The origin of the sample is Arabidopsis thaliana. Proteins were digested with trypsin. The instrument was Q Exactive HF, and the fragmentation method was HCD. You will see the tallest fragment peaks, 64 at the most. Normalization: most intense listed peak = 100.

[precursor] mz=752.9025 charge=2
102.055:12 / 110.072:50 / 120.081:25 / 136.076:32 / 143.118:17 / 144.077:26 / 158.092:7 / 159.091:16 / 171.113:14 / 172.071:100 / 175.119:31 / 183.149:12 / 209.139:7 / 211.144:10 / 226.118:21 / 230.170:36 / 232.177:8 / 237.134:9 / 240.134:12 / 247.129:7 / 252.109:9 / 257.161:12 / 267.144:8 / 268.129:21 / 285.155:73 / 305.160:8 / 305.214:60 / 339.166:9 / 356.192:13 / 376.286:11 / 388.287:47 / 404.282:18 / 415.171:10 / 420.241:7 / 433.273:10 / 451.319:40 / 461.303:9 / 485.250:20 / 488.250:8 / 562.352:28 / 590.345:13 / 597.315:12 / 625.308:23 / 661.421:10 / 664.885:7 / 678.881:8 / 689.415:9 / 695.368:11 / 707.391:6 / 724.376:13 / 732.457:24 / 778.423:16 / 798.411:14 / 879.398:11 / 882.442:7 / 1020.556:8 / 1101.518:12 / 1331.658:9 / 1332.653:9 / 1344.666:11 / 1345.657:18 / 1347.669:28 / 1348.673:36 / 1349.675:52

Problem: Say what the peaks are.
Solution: 175.119 (y1), 485.250 (y3), 798.411 (y6), 1101.518 (y9), 404.282 (b1), 707.391 (b4), 778.423 (b5), 1020.556 (b7), 158.092 (y1-NH3), 305.160 (y2-NH3), 376.286 (a1), 102.055 (immonium E), 120.081 (immonium F), 136.076 (immonium Y), 305.214 (intact tag)

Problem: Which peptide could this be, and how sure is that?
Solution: [TMTpro]-VSSEALEYFR - 0.99

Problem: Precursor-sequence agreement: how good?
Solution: Against the calculated m/z of 752.9020, the error is +0.7 ppm.

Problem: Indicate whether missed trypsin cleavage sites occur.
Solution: Zero missed sites.